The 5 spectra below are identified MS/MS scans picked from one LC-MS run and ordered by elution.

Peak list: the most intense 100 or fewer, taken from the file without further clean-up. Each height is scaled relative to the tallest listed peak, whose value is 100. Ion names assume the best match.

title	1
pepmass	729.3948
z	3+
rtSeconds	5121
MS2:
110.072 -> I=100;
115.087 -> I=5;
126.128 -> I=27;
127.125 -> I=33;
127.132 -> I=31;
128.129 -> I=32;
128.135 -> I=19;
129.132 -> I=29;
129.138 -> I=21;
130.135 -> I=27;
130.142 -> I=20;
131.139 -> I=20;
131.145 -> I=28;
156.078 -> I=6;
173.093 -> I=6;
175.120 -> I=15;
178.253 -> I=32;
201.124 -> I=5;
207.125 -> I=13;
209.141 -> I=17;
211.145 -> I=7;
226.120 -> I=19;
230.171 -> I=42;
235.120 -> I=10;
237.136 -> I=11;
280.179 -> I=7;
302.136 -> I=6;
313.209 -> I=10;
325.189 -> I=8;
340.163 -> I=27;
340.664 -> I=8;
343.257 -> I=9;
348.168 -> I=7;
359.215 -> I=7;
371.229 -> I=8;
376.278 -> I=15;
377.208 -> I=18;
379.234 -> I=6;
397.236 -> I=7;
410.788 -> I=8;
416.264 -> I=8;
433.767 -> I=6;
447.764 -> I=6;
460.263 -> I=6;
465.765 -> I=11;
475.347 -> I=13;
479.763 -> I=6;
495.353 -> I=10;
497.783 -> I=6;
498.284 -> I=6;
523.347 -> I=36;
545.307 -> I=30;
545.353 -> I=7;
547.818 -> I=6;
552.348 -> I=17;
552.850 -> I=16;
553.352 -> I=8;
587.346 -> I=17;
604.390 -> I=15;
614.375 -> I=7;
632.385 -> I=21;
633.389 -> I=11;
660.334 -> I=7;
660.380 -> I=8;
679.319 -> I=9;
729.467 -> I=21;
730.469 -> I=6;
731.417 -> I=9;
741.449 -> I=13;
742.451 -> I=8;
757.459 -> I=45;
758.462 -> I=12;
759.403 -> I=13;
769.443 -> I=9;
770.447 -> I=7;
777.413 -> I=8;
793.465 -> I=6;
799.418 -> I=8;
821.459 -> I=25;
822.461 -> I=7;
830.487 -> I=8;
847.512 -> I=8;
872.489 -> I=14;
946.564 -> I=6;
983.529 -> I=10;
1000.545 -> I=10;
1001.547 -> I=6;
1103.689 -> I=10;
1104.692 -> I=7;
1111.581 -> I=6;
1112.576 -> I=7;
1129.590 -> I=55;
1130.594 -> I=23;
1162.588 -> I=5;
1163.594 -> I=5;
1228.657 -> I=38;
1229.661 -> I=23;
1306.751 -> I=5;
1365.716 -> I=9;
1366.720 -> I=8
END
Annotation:
175.120,y1+ +R
416.264,y4+ +VAA
545.307,y5+ +E
660.334,y6+ +D
759.403,y7+ +V
872.489,y8+ +L
1000.545,y9+ +Q
1129.590,y10+ +E
1228.657,y11+ +V
1365.716,y12+ +H
377.208,b1+ +[TMT6plex]-M[Oxidation]
587.346,b3+ +PL
821.459,b5+ +PH
479.763,b6++ +H
983.529,y9-NH3+
1111.581,y10-H2O+
523.347,b3-CH4SO+
757.459,b5-CH4SO+
793.465,a5+
110.072,imm(H)
230.171,tag ion
126.128,reporter
127.125,reporter
127.132,reporter
128.129,reporter
128.135,reporter
129.132,reporter
129.138,reporter
130.135,reporter
130.142,reporter
131.139,reporter
131.145,reporter
758.462,b5-CH4SO+ iso1
822.461,b5+ iso1
1001.547,y9+ iso1
1112.576,y10-H2O+ iso1
1130.594,y10+ iso1
1229.661,y11+ iso1
1366.720,y12+ iso1
Suggested sequence: [TMT6plex]-M[Oxidation]PLPHHVEQLVDEVAAR, probability 99%
Further peaks fit a co-eluting peptide: [TMT6plex]-LTTSHPQVTAELVSDPADSK[TMT6plex]K[TMT6plex]/4 at m/z 728.67, with y1+ 376.278, b3+ 545.353, b4+ 632.385, b5+ 769.443, y6+ 1103.689

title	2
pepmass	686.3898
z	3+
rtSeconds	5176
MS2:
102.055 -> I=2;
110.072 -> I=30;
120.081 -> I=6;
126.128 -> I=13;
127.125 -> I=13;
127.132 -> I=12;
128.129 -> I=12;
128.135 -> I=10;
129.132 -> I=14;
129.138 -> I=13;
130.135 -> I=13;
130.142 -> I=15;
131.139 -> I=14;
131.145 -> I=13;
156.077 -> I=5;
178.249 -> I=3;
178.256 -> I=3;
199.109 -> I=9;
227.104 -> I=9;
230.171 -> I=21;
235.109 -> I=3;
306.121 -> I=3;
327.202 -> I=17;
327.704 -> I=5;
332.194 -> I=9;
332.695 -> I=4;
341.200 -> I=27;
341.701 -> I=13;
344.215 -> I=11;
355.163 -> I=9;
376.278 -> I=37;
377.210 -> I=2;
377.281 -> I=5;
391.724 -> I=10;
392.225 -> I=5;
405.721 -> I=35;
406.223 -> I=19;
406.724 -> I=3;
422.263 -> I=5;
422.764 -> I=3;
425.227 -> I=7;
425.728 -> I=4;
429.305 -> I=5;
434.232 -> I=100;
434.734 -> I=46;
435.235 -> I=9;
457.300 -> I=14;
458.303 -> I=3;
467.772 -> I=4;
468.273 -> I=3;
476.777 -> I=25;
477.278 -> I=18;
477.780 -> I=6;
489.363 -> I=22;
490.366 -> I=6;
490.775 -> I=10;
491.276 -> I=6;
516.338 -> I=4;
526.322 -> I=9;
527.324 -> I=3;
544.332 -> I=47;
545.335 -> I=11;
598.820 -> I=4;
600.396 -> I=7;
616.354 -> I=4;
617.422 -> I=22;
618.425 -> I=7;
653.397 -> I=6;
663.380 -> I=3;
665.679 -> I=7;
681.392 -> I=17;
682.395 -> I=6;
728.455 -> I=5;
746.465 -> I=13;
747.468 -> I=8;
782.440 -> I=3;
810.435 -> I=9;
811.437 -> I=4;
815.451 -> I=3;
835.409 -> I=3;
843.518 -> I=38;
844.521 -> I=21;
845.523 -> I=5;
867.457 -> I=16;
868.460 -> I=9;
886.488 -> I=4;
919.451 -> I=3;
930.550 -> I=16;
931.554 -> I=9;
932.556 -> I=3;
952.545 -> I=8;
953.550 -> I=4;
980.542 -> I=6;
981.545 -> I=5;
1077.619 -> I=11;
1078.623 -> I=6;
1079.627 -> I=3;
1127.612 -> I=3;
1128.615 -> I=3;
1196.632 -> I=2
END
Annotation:
376.278,y1+ +K[TMT6plex]
489.363,y2+ +L
617.422,y3+ +Q
746.465,y4+ +E
843.518,y5+ +P
422.263,y5++
930.550,y6+ +S
1077.619,y7+ +F
344.215,b1+ +[TMT6plex]-N
457.300,b2+ +L
544.332,b3+ +S
681.392,b4+ +H
341.200,b4++
810.435,b5+ +E
405.721,b5++
867.457,b6+ +G
434.232,b6++
980.542,b7+ +I
490.775,b7++
1127.612,b8+ +F
600.396,y3-NH3+
728.455,y4-H2O+
526.322,b3-H2O+
663.380,b4-H2O+
332.194,b4-H2O++
425.227,b6-H2O++
1196.632,b9-H2O+
598.820,b9-H2O++
429.305,a2+
516.338,a3+
653.397,a4+
782.440,a5+
952.545,a7+
199.109,int PE-CO
227.104,int PE
235.109,int FS
355.163,int PEQ
102.055,imm(E)
110.072,imm(H)
120.081,imm(F)
230.171,tag ion
126.128,reporter
127.125,reporter
127.132,reporter
128.129,reporter
128.135,reporter
129.132,reporter
129.138,reporter
130.135,reporter
130.142,reporter
131.139,reporter
131.145,reporter
332.695,b4-H2O++ iso1
341.701,b4++ iso1
377.281,y1+ iso1
406.223,b5++ iso1
406.724,b5++ iso2
422.764,y5++ iso1
425.728,b6-H2O++ iso1
434.734,b6++ iso1
435.235,b6++ iso2
458.303,b2+ iso1
490.366,y2+ iso1
491.276,b7++ iso1
527.324,b3-H2O+ iso1
545.335,b3+ iso1
618.425,y3+ iso1
682.395,b4+ iso1
747.468,y4+ iso1
811.437,b5+ iso1
844.521,y5+ iso1
845.523,y5+ iso2
868.460,b6+ iso1
931.554,y6+ iso1
932.556,y6+ iso2
953.550,a7+ iso1
981.545,b7+ iso1
1078.623,y7+ iso1
1079.627,y7+ iso2
1128.615,b8+ iso1
Suggested sequence: [TMT6plex]-NLSHEGIFSPEQLK[TMT6plex], probability 99%

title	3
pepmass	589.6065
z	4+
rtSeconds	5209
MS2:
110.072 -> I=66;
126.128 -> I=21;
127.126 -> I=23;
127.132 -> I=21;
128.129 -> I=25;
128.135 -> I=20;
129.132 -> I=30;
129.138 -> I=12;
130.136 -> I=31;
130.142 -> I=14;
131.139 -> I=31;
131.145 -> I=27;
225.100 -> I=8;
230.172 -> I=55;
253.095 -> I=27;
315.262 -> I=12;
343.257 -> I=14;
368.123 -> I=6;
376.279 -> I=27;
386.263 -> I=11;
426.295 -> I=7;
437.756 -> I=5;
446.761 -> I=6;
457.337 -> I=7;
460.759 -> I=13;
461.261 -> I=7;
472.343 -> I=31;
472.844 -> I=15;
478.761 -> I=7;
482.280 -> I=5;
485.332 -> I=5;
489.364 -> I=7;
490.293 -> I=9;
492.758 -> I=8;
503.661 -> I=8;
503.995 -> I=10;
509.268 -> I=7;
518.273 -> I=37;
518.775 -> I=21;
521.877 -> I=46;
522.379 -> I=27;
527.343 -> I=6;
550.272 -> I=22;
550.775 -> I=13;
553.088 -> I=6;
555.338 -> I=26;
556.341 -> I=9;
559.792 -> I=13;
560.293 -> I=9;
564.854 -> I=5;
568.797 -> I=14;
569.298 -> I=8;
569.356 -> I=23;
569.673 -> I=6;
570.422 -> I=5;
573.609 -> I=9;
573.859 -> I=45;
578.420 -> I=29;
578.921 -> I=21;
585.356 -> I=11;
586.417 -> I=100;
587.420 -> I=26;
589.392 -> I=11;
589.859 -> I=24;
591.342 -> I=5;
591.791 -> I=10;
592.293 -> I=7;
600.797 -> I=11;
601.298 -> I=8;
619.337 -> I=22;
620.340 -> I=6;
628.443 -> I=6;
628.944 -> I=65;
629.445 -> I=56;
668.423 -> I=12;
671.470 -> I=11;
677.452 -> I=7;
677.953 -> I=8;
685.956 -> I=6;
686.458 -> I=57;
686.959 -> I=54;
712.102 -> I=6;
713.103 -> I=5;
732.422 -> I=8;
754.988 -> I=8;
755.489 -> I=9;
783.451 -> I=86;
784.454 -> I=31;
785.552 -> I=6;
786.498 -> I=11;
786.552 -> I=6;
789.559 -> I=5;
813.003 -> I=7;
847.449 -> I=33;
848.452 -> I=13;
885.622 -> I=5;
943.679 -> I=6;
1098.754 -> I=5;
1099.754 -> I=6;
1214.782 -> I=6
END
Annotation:
376.279,y1+ +K[TMT6plex]
489.364,y2+ +L
586.417,y3+ +P
943.679,y4+ +K[TMT6plex]
472.343,y4++
521.877,y5++ +V
578.420,y6++ +I
628.944,y7++ +T
686.458,y8++ +D
754.988,y9++ +H
503.661,y9+++
343.257,b1+ +[TMT6plex]-L
490.293,b2+ +M[Oxidation]
619.337,b3+ +E
732.422,b4+ +L
847.449,b5+ +D
492.758,b6++ +H
550.272,b7++ +D
600.797,b8++ +T
677.452,y8-H2O++
426.295,b2-CH4SO+
555.338,b3-CH4SO+
668.423,b4-CH4SO+
783.451,b5-CH4SO+
591.791,b8-H2O++
315.262,a1+
591.342,a3+
573.609,precursor-CH4SO++++
585.356,precursor-NH3++++
225.100,int DH-CO
253.095,int DH
368.123,int DHD
457.337,int VK[TMT6plex]
570.422,int IVK[TMT6plex]
671.470,int TIVK[TMT6plex]
110.072,imm(H)
230.172,tag ion
126.128,reporter
127.126,reporter
127.132,reporter
128.129,reporter
128.135,reporter
129.132,reporter
129.138,reporter
130.136,reporter
130.142,reporter
131.139,reporter
131.145,reporter
472.844,y4++ iso1
503.995,y9+++ iso1
522.379,y5++ iso1
550.775,b7++ iso1
556.341,b3-CH4SO+ iso1
578.921,y6++ iso1
587.420,y3+ iso1
592.293,b8-H2O++ iso1
601.298,b8++ iso1
620.340,b3+ iso1
629.445,y7++ iso1
677.953,y8-H2O++ iso1
686.959,y8++ iso1
755.489,y9++ iso1
784.454,b5-CH4SO+ iso1
848.452,b5+ iso1
Suggested sequence: [TMT6plex]-LM[Oxidation]ELDHDTIVK[TMT6plex]PLK[TMT6plex], probability 99%

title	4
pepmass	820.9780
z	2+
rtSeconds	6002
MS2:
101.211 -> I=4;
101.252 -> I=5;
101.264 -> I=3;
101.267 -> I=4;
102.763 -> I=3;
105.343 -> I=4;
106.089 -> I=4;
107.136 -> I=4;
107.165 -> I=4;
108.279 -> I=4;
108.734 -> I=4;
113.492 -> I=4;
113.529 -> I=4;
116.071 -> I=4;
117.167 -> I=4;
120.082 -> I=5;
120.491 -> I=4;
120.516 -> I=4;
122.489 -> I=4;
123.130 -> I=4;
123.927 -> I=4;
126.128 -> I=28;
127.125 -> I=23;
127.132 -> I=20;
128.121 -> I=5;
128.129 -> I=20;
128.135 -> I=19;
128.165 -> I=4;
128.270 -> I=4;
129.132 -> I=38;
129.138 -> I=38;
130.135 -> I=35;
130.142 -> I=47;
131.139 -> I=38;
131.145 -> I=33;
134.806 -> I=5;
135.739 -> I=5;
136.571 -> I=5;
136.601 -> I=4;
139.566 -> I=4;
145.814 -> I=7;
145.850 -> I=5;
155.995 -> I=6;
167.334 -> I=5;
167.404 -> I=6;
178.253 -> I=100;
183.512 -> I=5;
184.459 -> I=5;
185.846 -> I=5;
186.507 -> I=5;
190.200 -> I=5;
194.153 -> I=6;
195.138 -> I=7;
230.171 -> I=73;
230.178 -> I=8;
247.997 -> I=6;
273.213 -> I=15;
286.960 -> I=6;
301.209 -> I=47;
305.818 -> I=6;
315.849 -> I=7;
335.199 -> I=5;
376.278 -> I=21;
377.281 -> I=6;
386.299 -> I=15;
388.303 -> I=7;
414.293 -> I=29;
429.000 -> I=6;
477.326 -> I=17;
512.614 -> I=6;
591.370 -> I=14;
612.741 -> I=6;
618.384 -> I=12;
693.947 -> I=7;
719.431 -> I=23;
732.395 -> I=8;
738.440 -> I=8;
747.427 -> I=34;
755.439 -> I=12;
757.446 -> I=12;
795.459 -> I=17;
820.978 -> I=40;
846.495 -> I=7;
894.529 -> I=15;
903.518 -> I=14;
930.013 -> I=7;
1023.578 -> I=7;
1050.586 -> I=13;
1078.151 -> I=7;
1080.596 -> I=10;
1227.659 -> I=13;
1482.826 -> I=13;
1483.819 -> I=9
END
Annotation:
376.278,y1+ +K[TMT6plex]
477.326,y2+ +T
591.370,y3+ +N
738.440,y4+ +F
795.459,y5+ +G
894.529,y6+ +V
1023.578,y7+ +E
1080.596,y8+ +G
1227.659,y9+ +F
301.209,b1+ +[TMT6plex]-A
414.293,b2+ +I
618.384,b4+ +FG
747.427,b5+ +E
846.495,b6+ +V
903.518,b7+ +G
1050.586,b8+ +F
273.213,a1+
386.299,a2+
719.431,a5+
820.978,precursor++
120.082,imm(F)
230.171,tag ion
126.128,reporter
127.125,reporter
127.132,reporter
128.121,reporter
128.129,reporter
128.135,reporter
129.132,reporter
129.138,reporter
130.135,reporter
130.142,reporter
131.139,reporter
131.145,reporter
377.281,y1+ iso1
Suggested sequence: [TMT6plex]-AIFGEVGFNTK[TMT6plex], probability 99%

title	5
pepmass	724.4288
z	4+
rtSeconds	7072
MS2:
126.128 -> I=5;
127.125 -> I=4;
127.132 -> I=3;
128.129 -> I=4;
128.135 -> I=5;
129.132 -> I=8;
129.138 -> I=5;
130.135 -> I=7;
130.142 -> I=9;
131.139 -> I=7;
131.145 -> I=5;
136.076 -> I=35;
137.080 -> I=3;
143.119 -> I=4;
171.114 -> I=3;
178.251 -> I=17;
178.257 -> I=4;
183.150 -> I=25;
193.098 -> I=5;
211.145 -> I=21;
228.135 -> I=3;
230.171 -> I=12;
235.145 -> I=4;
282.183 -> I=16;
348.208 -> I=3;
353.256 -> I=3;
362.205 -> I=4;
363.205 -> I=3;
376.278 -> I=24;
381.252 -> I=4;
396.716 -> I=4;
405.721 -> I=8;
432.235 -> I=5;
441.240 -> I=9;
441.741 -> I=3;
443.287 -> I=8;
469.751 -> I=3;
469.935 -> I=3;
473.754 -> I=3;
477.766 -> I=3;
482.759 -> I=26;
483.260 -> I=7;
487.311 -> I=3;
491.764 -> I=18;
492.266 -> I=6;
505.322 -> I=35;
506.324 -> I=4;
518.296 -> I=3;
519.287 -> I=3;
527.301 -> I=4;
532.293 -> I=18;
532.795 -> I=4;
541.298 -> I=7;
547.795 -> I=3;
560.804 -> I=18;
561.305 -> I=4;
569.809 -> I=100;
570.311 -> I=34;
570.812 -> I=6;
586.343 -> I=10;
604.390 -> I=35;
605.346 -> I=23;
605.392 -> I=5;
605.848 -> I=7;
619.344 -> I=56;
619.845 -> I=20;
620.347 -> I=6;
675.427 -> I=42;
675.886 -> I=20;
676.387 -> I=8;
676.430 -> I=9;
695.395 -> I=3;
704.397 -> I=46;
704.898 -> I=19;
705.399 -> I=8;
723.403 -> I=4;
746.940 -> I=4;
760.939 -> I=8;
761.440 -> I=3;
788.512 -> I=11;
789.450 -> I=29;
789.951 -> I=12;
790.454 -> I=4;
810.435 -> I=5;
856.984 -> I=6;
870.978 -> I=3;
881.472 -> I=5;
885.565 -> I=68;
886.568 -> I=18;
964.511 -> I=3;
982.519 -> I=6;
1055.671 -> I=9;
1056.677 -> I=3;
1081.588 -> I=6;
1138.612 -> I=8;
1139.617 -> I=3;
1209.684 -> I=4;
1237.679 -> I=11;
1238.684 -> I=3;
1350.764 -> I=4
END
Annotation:
376.278,y1+ +K[TMT6plex]
505.322,y2+ +E
604.390,y3+ +V
675.427,y4+ +A
788.512,y5+ +L
885.565,y6+ +P
443.287,y6++
1055.671,y8+ +GL
586.343,b3+ +[TMT6plex]-LQD
362.205,b4++ +H
810.435,b5+ +S
405.721,b5++
881.472,b6+ +A
441.240,b6++
982.519,b7+ +T
491.764,b7++
1081.588,b8+ +V
541.298,b8++
1138.612,b9+ +G
569.809,b9++
1237.679,b10+ +V
619.344,b10++
1350.764,b11+ +I
675.886,b11++
704.397,b12++ +G
760.939,b13++ +L
789.450,b14++ +G
870.978,b15++ +Y
487.311,y2-H2O+
396.716,b5-H2O++
432.235,b6-H2O++
964.511,b7-H2O+
482.759,b7-H2O++
532.293,b8-H2O++
560.804,b9-H2O++
695.395,b12-H2O++
1209.684,a10+
143.119,int IG-CO
171.114,int IG
183.150,int LP-CO
211.145,int LP
228.135,int GLG
282.183,int PLA
381.252,int GLPL
136.076,imm(Y)
230.171,tag ion
126.128,reporter
127.125,reporter
127.132,reporter
128.129,reporter
128.135,reporter
129.132,reporter
129.138,reporter
130.135,reporter
130.142,reporter
131.139,reporter
131.145,reporter
137.080,imm(Y) iso1
441.741,b6++ iso1
483.260,b7-H2O++ iso1
492.266,b7++ iso1
506.324,y2+ iso1
532.795,b8-H2O++ iso1
561.305,b9-H2O++ iso1
570.311,b9++ iso1
570.812,b9++ iso2
605.392,y3+ iso1
619.845,b10++ iso1
620.347,b10++ iso2
676.387,b11++ iso1
676.430,y4+ iso1
704.898,b12++ iso1
705.399,b12++ iso2
761.440,b13++ iso1
789.951,b14++ iso1
790.454,b14++ iso2
886.568,y6+ iso1
1056.677,y8+ iso1
1139.617,b9+ iso1
1238.684,b10+ iso1
Suggested sequence: [TMT6plex]-LQDHSATVGVIGLGYVGLPLAVEK[TMT6plex], probability 99%

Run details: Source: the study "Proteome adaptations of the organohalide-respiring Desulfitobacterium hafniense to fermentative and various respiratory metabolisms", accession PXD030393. Sample: Desulfitobacterium hafniense DCB-2. Cell pellets sonicated, SDS-solubilised, FASP digestion with Lys-C/trypsin, TMT10plex labelling, pooled, OFF-Gel fractionation into 12 fractions; nano RP C18 LC on Orbitrap Fusion Lumos, top-speed DDA with HCD. Conditions of this sample: strain: DCB-2; material: cells; extract: OFF-Gel peptide fraction; fraction: 05. The enzyme used for digestion was trypsin. Recorded with HCD fragmentation (instrument: Orbitrap Fusion Lumos).